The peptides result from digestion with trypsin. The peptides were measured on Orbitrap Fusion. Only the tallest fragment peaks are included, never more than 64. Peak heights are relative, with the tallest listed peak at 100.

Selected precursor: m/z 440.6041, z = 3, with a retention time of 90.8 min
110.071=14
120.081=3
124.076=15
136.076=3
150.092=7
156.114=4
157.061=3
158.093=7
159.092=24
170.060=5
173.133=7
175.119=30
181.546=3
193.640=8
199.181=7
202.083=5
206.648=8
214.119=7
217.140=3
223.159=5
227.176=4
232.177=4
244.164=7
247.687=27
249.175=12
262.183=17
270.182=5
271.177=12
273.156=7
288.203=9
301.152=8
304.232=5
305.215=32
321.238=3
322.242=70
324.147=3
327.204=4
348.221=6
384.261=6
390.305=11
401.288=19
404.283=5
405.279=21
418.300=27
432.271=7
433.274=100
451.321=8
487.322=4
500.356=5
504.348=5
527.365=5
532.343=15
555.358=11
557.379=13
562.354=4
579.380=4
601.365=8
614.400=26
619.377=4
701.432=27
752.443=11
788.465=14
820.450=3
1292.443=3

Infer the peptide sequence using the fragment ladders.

The precursor appears at m/z 440.6041 with charge 3+; its neutral mass is 1318.790 Da.

Series: y; read from: C-terminus; start: water plus a proton (19.018):
y1 175.119: +156.101 = R
y2 288.203: +113.084 = L/I
y3 401.288: +113.085 = L/I
y4 500.356: +99.068 = V
y5 557.379: +57.023 = G
y6 614.400: +57.021 = G
y7 701.432: +87.032 = S
y8 788.465: +87.033 = S
The whole peptide (MH+) lies 531.33 above the last y ion, matching possibly A + R, or L/I + N, or Q + V, after taking off the terminal +304.21 (order not shown)

Beginning at a proton (1.007), read the b ions from the N-terminus:
b1 433.274: +432.267 = Q with the terminal +304.21
b2 532.343: +99.069 = V
b3 619.377: +87.034 = S
b 820.450: +201.073 = possibly N + S (order not shown)

The match is the peptide (+304.21)-QVSSGGVLLR. Its calculated mass is 1318.789 Da. Telling L from I takes more than these masses.

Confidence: secure, 99%
Matched peaks: 433.274 is b1, 305.215 is tag ion, 175.119 is y1, 701.432 is y7, 614.400 is y6, 405.279 is a1, 401.288 is y3, 532.343 is b2, 788.465 is y8, 557.379 is y5, 271.177 is y2-17, 288.203 is y2, 601.365 is b3-18, 301.152 is internal-SGGV, 214.119 is internal-GGV, 199.181 is internal-LL-28, 158.093 is y1-17, 384.261 is y3-17, 504.348 is a2, 500.356 is y4, 202.083 is internal-SGG, 270.182 is internal-GVL, 227.176 is internal-LL, 619.377 is b3, 327.204 is internal-GGVL, 820.450 is b6